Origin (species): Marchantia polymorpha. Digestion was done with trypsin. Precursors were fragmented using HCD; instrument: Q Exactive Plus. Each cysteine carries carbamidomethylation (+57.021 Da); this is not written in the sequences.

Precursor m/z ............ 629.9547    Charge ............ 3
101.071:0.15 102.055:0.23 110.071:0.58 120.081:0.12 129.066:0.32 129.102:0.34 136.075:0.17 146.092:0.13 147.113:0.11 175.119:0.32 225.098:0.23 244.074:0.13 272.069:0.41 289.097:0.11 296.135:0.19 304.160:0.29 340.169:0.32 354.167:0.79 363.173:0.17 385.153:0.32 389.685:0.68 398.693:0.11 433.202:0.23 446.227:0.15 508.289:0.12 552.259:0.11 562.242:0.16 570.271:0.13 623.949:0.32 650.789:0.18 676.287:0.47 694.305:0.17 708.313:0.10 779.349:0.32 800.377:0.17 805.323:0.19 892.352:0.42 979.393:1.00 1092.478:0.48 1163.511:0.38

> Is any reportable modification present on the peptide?
Nope.

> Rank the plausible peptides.
QCLVSHALSSENEEER
Chance of being right: 0.99

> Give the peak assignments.
mz,ion
175.119,y1
304.160,y2
433.202,y3
562.242,y4
676.287,y5
805.323,y6
892.352,y7
979.393,y8
1092.478,y9
1163.511,y10
650.789,y11++
694.305,y12++
800.377,y14++
289.097,b2
363.173,b6++
398.693,b7++
272.069,b2-NH3
385.153,b3-NH3
570.271,b5-H2O
708.313,b6-NH3
354.167,b6-H2O++
779.349,b7-NH3
389.685,b7-H2O++
446.227,b8-H2O++
101.071,a1
623.949,precursor-H2O+++
225.098,SH internal
296.135,SHA internal
102.055,E immonium
110.071,H immonium

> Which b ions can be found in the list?
b2, b6 and b7.